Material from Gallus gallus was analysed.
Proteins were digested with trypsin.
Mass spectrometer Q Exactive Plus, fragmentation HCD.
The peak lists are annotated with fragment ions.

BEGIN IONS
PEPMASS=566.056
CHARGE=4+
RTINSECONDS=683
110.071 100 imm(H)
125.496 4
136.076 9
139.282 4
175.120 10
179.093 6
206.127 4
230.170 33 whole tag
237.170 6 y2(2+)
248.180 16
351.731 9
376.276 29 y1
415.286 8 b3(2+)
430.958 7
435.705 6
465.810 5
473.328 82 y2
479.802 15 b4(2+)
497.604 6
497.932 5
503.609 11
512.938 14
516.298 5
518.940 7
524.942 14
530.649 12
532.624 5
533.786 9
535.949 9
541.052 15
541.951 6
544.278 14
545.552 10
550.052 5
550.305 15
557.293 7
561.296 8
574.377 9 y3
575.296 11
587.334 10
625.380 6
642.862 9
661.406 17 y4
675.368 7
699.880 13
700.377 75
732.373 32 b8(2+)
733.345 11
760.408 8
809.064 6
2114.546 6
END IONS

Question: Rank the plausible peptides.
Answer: [TMT6plex]-IK[TMT6plex]EEM[Oxidation]NEDHSTPK[TMT6plex] (prob. 99%)

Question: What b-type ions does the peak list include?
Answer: b3, b4 and b8.

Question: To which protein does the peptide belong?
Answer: Serine/threonine-protein kinase TAO3 (TAOK3, Q9I9E0), residues 563 to 575.

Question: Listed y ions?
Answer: y1, y2, y3 and y4.

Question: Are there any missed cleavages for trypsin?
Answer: 1 missed: after K2.